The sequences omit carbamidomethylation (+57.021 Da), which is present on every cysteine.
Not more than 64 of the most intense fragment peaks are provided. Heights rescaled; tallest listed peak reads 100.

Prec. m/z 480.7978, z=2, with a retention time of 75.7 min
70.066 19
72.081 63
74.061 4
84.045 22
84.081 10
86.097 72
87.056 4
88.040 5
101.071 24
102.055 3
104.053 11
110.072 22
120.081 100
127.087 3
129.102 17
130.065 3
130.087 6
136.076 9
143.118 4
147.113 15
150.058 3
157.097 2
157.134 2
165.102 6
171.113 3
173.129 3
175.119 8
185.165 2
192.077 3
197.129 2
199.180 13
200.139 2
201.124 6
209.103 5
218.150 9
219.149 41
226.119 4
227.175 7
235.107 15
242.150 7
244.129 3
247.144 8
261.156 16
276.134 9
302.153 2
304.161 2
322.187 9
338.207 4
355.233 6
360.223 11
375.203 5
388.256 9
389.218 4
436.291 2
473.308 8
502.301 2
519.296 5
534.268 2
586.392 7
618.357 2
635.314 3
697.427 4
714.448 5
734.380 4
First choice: VFQLLVNK [99%]
PTMs: none
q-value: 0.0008
Protein match: Signal transducer and activator of transcription (stat2, A0A8C4DIS3)
Residues: 195-202
Protein's organism: Dicentrarchus labrax
Fragment ions: immonium F = 120.081, immonium L/I = 86.097, immonium V = 72.081, a2 = 219.149, immonium Q = 101.071, immonium Q-NH3 = 84.045, y1-H2O = 129.102, y2 = 261.156, y1 = 147.113, int(LL-CO) = 199.180, y3 = 360.223, immonium K-NH3 = 84.081, int(FQ) = 276.134, b2 = 247.144, y4 = 473.308, int(LL) = 227.175, y5 = 586.392, int(QL) = 242.150, y1-NH3 = 130.087, int(QLL) = 355.233, y6 = 714.448, b3 = 375.203, immonium N = 87.056, int(FQL) = 389.218, y6-NH3 = 697.427, y2-NH3 = 244.129, int(FQLL) = 502.301

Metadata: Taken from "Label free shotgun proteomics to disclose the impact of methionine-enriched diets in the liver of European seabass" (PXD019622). Derived from Dicentrarchus labrax. European seabass juveniles were fed plant-based diets with four dietary methionine levels (0.77%, 1%, 1.36% and 1.66% w/w; 1% is the reference diet) for 85 days in triplicate tanks. Liver proteomes of three fish per tank (nine per diet) were compared by label-free shotgun proteomics to assess the hepatic response to methionine supplementation. Conditions of this sample: material: liver; time: 85 days of feeding. Protease for the digest: trypsin. The peptides were measured on Q Exactive.